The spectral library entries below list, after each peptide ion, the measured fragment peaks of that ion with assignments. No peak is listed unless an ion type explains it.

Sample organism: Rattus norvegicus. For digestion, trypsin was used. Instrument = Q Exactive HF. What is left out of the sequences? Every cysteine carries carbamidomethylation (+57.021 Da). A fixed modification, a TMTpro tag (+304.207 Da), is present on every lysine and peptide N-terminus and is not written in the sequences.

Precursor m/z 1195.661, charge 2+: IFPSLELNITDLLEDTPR
- 175.119 (5) y1,
- 255.145 (5) y2-NH3,
- 272.172 (6) y2,
- 305.214 (14) tag ion,
- 373.219 (26) y3,
- 390.304 (22) a1,
- 418.298 (59) b1,
- 488.246 (6) y4,
- 537.372 (6) a2,
- 565.367 (40) b2,
- 749.453 (5) b4,
- 843.457 (37) y7,
- 862.535 (5) b5,
- 958.483 (4) y8,
- 991.578 (10) b6,
- 1059.532 (8) y9,
- 1104.663 (6) b7,
- 1172.615 (5) y10,
- 1218.705 (6) b8,
- 1286.659 (10) y11,
- 1331.789 (4) b9,
- 1399.743 (12) y12,
- 1528.784 (8) y13,
- 1547.865 (5) b11,
- 1641.870 (5) y14,
- 1728.904 (6) y15,
- 1825.955 (45) y16,
- 1973.021 (27) y17,
- 2390.316 (100) p
Estimated confidence: 99%

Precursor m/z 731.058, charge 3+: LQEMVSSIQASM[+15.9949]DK
- 305.215 (34) tag ion,
- 390.304 (13) a1,
- 418.299 (39) b1,
- 451.320 (49) y1,
- 546.360 (19) b2,
- 566.350 (22) y2,
- 675.399 (100) b3,
- 736.416 (25) y4-CH4SO,
- 800.414 (16) y4,
- 806.443 (94) b4,
- 871.452 (13) y5,
- 905.510 (33) b5,
- 974.531 (12) b6-H2O,
- 992.543 (16) b6,
- 1061.562 (33) b7-H2O,
- 1079.574 (12) b7
Estimated confidence: 99%

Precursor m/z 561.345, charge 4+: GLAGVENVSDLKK
- 226.082 (8) int. EN-H2O,
- 244.093 (6) int. EN,
- 305.215 (7) tag ion,
- 362.236 (6) b1,
- 447.326 (4) a2,
- 451.320 (20) y1,
- 475.320 (19) b2,
- 546.358 (26) b3,
- 603.379 (100) b4,
- 674.452 (13) a5,
- 702.447 (50) b5,
- 748.453 (4) int. SDLK,
- 831.490 (30) b6,
- 883.622 (17) y2,
- 945.533 (21) b7,
- 996.706 (18) y3,
- 1044.601 (5) b8,
- 1111.734 (22) y4,
- 1198.766 (83) y5,
- 1297.834 (11) y6,
- 1394.852 (4) y7-NH3,
- 1411.877 (15) y7,
- 1523.896 (7) y8-NH3,
- 1540.920 (6) y8
Estimated confidence: 99%